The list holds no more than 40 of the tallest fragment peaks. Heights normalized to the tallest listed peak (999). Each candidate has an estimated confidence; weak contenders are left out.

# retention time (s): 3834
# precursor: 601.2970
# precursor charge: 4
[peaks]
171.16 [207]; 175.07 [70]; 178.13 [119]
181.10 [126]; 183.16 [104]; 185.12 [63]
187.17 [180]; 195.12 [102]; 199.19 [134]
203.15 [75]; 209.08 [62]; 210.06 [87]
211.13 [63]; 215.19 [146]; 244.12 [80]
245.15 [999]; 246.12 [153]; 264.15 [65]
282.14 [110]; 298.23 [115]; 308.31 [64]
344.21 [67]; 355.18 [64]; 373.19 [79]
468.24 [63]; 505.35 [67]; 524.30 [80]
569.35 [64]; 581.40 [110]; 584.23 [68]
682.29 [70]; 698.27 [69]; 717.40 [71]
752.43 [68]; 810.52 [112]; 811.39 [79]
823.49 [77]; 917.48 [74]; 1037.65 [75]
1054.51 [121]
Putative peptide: LPTTLELGHC[+57.0215]IIHAENDDKPE - probable, 90%
Elemental formula: C103H164N28O36S
Error: +0.2 ppm
Intensity explained: 38%
Bonds covered: 6 of 20
Neutral mass: 2401.159 Da
Specificity: one end was not made by the enzyme
Order taken from the database: L1-I11, A14-E15, N16-D18, P20-E21
Explained peaks: 183.16 a2, 187.17 y3^2, 245.15 y2, 355.18 y3-18, 373.19 y3, 584.23 y10^2, 717.40 y6, 917.48 y8, 1054.51 y9

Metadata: Proteins were cut into peptides with trypsin. The fragments were produced by HCD. MS2 resolution: low (0.5 m/z tolerance).